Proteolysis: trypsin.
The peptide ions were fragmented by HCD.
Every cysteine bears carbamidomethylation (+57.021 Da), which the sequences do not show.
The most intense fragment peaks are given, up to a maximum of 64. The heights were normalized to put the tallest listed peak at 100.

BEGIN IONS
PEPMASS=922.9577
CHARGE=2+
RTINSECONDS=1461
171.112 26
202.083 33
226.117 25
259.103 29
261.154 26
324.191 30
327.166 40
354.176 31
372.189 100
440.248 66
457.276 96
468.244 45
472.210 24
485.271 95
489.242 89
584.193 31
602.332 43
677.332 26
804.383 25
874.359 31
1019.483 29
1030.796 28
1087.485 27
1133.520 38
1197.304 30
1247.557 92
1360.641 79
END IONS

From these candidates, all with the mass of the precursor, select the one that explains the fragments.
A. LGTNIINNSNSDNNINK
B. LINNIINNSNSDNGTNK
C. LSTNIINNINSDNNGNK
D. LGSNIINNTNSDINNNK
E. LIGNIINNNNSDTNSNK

Select D (LGSNIINNTNSDINNNK). The number of matched b and y ions is 4 for A, 1 for B, 1 for C, 11 for D and 1 for E.

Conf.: 99%
Marked peaks:
y2	261.154
y4	489.242
y5	602.332
y7	804.383
y9	1019.483
y10	1133.520
y11	1247.557
y12	1360.641
b2	171.112
b4	372.189
b5	485.271
y4-NH3	472.210
b4-H2O	354.176
b5-NH3	468.244
a5	457.276
int(SN)	202.083
int(GSN)	259.103